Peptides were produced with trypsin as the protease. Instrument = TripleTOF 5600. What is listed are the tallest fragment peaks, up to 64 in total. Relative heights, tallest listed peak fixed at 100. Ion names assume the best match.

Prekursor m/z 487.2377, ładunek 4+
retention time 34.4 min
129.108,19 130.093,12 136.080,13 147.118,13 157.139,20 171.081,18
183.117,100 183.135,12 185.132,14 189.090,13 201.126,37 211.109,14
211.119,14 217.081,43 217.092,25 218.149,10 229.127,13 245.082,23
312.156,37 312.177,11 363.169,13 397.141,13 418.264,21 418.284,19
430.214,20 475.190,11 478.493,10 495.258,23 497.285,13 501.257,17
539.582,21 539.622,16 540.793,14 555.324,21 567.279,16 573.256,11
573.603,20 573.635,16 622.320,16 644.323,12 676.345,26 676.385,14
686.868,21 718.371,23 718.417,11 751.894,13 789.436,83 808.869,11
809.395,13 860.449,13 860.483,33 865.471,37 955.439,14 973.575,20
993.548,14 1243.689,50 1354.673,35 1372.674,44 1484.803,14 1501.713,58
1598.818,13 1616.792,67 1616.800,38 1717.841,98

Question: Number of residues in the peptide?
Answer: The peptide is 16 residues long.

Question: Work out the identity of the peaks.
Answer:
| m/z | ion |
|---|---|
| 147.118 | y1 |
| 185.132 | LA internal |
| 189.090 | TD-CO internal |
| 201.126 | a2 |
| 211.109 | b2-H2O |
| 217.081 | TD internal |
| 218.149 | y2 |
| 229.127 | b2 |
| 312.156 | b3-H2O |
| 418.264 | y4 |
| 497.285 | y8++ |
| 501.257 | y12+++ |
| 539.582 | y13+++ |
| 540.793 | y9++ |
| 555.324 | y5 |
| 573.256 | y14+++ |
| 622.320 | y10++ |
| 686.868 | y11++ |
| 718.371 | y6 |
| 808.869 | y13++ |
| 865.471 | y7 |
| 993.548 | y8 |
| 1243.689 | y10 |
| 1354.673 | y11-H2O |
| 1372.674 | y11 |
| 1501.713 | y12 |
| 1616.792 | y13 |
| 1717.841 | y14 |

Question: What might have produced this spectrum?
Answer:
#1 EVTDEEYSKFYHSLAK (confident)

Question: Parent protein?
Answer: Endoplasmin homolog (LOC100279926, A0A1D6GWE1, Zea mays), residues 353 to 368; number of other genes with the same peptide: 6.

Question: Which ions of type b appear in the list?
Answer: b2.